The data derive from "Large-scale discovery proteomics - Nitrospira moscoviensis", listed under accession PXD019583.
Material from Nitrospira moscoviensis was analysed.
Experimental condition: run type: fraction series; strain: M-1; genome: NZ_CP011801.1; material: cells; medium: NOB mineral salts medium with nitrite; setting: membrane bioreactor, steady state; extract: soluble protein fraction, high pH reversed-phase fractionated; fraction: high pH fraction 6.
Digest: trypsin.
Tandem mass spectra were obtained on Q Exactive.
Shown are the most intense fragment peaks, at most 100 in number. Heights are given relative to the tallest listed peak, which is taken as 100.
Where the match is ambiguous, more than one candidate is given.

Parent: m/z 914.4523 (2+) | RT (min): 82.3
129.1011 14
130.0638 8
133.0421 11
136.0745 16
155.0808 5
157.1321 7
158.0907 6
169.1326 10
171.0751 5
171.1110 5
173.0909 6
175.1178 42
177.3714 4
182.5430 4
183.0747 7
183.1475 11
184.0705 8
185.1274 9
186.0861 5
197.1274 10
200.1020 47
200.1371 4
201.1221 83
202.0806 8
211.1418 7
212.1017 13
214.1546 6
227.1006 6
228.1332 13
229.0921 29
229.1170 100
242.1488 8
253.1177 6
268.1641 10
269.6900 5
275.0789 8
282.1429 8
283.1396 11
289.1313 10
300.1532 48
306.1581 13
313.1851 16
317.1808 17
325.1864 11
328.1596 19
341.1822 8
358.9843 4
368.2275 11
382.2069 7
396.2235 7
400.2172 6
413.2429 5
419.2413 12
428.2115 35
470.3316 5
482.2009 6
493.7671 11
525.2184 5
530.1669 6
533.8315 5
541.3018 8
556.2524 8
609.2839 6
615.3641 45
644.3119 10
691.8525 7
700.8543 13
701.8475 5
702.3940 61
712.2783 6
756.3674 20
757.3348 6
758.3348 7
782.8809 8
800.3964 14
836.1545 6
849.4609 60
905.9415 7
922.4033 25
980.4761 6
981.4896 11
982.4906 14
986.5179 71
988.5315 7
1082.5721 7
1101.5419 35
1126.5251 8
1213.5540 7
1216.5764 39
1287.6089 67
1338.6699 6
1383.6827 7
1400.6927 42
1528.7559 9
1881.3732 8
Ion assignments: 175.1178: y(1), 306.1581: y(2), 419.2413: y(3), 615.3641: y(5), 702.3940: y(6), 849.4609: y(7), 986.5179: y(8), 493.7671: y(8)^2, 1101.5419: y(9), 1216.5764: y(10), 1287.6089: y(11), 644.3119: y(11)^2, 1400.6927: y(12), 700.8543: y(12)^2, 1528.7559: y(13), 800.3964: y(14)^2, 229.1170: b(2), 300.1532: b(3), 428.2115: b(4), 541.3018: b(5), 1126.5251: b(10), 1213.5540: b(11), 158.0907: y(1)-NH3, 289.1313: y(2)-NH3, 1383.6827: y(12)-NH3, 691.8525: y(12)-H2O^2, 756.3674: y(13)-NH3^2, 282.1429: b(3)-H2O, 201.1221: a(2), 400.2172: a(4), 905.9415: precursor-NH3^2, 157.1321: internal-LA-CO, 169.1326: internal-PV-CO, 185.1274: internal-LA, 197.1274: internal-PV, 200.1020: internal-AQ, 214.1546: internal-QL-CO, 242.1488: internal-QL, 313.1851: internal-LAQ
Call: DLAQLADDHFSPVIMR
ID confidence: high
Other possibilities: n/a
Modified residues: none | Protein's organism: Nitrospira moscoviensis | Precursor neutral mass: 1826.890 Da | Order taken from the database: D1-L2, P12-V13